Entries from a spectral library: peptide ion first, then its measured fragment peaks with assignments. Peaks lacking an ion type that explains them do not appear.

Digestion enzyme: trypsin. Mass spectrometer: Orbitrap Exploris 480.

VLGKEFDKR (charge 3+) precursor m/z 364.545
120.081 51.7 "F immonium"
175.118 79.0 "y1+"
185.165 50.2 "a2+"
186.124 35.8 "internal GK"
213.160 16.6 "b2+"
303.215 100.0 "y2+"
440.237 61.0 "y7++"
496.782 31.1 "y8++"
565.309 25.3 "y4+"
694.352 75.4 "y5+"
Conf.: 0.99

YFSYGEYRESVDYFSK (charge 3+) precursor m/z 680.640
120.081 46.6 "F immonium"
129.102 11.2 "y1-H2O+"
130.085 5.7 "y1-NH3+"
136.076 100.0 "Y immonium"
147.113 10.9 "y1+"
223.107 6.7 "internal SY-CO"
234.144 16.9 "y2+"
251.102 5.8 "internal SY"
283.144 41.7 "a2+"
311.140 6.8 "b2+"
381.213 9.1 "y3+"
544.276 4.9 "y4+"
740.335 4.6 "y12++"
821.869 4.2 "y13++"
865.394 21.6 "y14++"
938.914 6.5 "y15++"
939.422 11.6 "y15++ iso1"
1496.629 5.2 "b12+"
Conf.: 0.99

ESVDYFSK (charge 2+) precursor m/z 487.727
120.080 20.0 "F immonium"
129.102 26.8 "y1-H2O+"
130.086 15.1 "y1-NH3+"
136.075 39.2 "Y immonium"
147.113 32.2 "y1+"
159.113 18.3 "internal SV-CO"
169.096 5.3 "internal SV-H2O"
187.107 11.2 "internal SV"
189.086 18.0 "a2+"
199.071 25.1 "b2-H2O+"
207.113 2.6 "internal FS-CO"
215.102 15.2 "internal VD"
216.134 17.8 "y2-H2O+"
217.081 9.8 "b2+"
217.117 1.8 "y2-NH3+"
234.144 90.0 "y2+"
235.107 5.6 "internal FS"
251.103 16.9 "internal DY-CO"
279.097 23.2 "internal DY"
283.142 7.3 "internal YF-CO"
298.139 12.3 "b3-H2O+"
302.134 5.9 "internal SVD"
311.139 5.8 "internal YF"
363.203 5.2 "y3-H2O+"
378.165 6.8 "internal VDY"
379.689 2.8 "y6++"
381.212 58.1 "y3+"
398.170 4.9 "internal YFS"
413.167 21.0 "b4-H2O+"
426.165 10.1 "internal DYF"
513.194 2.7 "internal DYFS"
526.266 3.3 "y4-H2O+"
544.275 50.9 "y4+"
641.291 13.2 "y5-H2O+"
659.301 100.0 "y5+"
758.370 22.0 "y6+"
845.409 10.6 "y7+"
Conf.: 0.99

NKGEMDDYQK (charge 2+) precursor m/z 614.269
129.102 100.0 "y1-H2O+"
130.087 13.1 "y1-NH3+"
136.076 27.6 "Y immonium"
147.113 22.7 "y1+"
226.119 35.9 "b2-NH3+"
243.146 13.0 "b2+"
257.160 11.8 "y2-H2O+"
258.144 17.7 "y2-NH3+"
275.172 13.8 "y2+"
283.135 5.9 "b3-NH3+"
438.234 18.4 "y3+"
553.261 16.7 "y4+"
557.246 9.2 "y9++"
557.745 9.4 "y9++ iso1"
605.757 7.3 "parent-NH3++"
799.329 14.2 "y6+"
928.366 13.9 "y7+"
953.373 6.5 "b8+"
968.376 7.2 "y8-NH3+"
985.395 84.5 "y8+"
Conf.: 0.99